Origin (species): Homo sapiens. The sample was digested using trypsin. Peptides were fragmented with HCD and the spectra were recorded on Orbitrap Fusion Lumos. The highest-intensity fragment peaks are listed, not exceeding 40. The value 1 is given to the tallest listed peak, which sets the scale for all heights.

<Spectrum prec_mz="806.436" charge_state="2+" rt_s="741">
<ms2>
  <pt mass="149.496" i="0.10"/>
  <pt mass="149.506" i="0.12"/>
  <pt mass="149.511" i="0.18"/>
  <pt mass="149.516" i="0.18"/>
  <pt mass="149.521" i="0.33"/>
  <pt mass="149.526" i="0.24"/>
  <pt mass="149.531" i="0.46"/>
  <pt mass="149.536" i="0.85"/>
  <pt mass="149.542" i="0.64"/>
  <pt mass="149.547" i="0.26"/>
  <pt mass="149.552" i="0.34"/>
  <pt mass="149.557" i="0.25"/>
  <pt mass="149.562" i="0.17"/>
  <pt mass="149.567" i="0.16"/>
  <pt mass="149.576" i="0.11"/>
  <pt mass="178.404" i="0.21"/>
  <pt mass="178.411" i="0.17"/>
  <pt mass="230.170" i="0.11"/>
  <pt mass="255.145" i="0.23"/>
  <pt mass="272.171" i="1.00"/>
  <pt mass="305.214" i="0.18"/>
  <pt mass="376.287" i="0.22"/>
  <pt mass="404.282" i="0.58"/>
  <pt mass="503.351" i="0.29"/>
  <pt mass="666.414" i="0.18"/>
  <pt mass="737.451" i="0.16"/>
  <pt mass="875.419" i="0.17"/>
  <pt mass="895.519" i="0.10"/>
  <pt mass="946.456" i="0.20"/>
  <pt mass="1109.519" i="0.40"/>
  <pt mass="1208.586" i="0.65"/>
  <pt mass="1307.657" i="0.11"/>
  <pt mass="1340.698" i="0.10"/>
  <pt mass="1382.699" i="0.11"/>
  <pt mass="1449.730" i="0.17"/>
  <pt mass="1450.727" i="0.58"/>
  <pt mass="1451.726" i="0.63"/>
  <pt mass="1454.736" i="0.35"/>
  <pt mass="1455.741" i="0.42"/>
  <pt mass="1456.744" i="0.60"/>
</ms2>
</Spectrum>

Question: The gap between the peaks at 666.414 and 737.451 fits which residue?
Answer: The residue matching the gap of 71.037 is alanine (A), residue mass 71.037.

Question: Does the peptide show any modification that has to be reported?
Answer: Yes, it carries a TMTpro tag on the N-terminus.

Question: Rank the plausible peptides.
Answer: {"(tmtpro)-VVYASATGASEPR": "99%"}

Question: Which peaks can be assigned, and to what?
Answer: 272.171 y2, 1208.586 y12, 404.282 b1, 1109.519 y11, 503.351 b2, 255.145 y2-NH3, 376.287 a1, 946.456 y10, 666.414 b3, 305.214 cleaved tag, 875.419 y9, 737.451 b4, 895.519 b6, 1340.698 b11

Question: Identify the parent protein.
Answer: Protein strawberry notch homolog 2 (SBNO2, Q9Y2G9), residues 416 to 428; it is shared, with other genes numbering 1.

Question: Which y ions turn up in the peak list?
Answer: y2, y9, y10, y11 and y12.

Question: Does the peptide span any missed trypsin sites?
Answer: No missed sites.